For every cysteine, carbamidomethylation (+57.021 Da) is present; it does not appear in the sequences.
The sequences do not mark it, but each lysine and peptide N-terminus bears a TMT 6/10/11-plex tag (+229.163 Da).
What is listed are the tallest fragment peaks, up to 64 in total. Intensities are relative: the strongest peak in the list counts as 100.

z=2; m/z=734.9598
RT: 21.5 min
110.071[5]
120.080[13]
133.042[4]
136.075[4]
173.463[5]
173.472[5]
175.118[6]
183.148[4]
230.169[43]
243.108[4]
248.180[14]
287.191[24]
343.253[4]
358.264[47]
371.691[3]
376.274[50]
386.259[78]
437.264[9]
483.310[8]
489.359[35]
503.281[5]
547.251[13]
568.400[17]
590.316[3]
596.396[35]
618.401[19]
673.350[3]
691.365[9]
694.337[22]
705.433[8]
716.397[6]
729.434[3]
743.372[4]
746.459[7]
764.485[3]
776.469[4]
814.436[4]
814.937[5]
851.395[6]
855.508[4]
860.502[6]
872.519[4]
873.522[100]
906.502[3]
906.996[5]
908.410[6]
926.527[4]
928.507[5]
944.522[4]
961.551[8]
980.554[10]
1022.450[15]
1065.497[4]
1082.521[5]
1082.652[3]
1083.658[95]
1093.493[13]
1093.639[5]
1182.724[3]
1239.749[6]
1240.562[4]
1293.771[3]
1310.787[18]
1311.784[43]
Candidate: GVPIPASEIK (confident)
Elemental formula: C62[13C]8H119N13[15N]2O18 | Monoisotopic mass: 1467.9067 Da | Intensity explained: 65% | Measured neutral mass: 1467.905 Da
Labelled peaks: [(230.169, "intact tag"), (287.191, "b1"), (358.264, "a2"), (376.274, "y1"), (386.259, "b2"), (437.264, "y6^2+"), (483.310, "b3"), (489.359, "y2"), (568.400, "a4"), (596.396, "b4"), (618.401, "y3"), (705.433, "y4"), (764.485, "b6"), (776.469, "y5"), (855.508, "y6-18"), (873.522, "y6"), (980.554, "b8"), (1083.658, "y8"), (1093.639, "b9"), (1182.724, "y9")]

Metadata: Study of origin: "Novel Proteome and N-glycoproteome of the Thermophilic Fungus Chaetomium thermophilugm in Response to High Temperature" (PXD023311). Biological source: Thermochaetoides thermophila. The sample: strain: CGMCC 3.17990; material: mycelium; medium: CCM medium; time: 3 days growth; temperature: 30, 50 and 55 °C mixed in one TMT set; fraction: 9. Proteolytic enzyme: trypsin. Acquisition: HCD on Q Exactive Plus.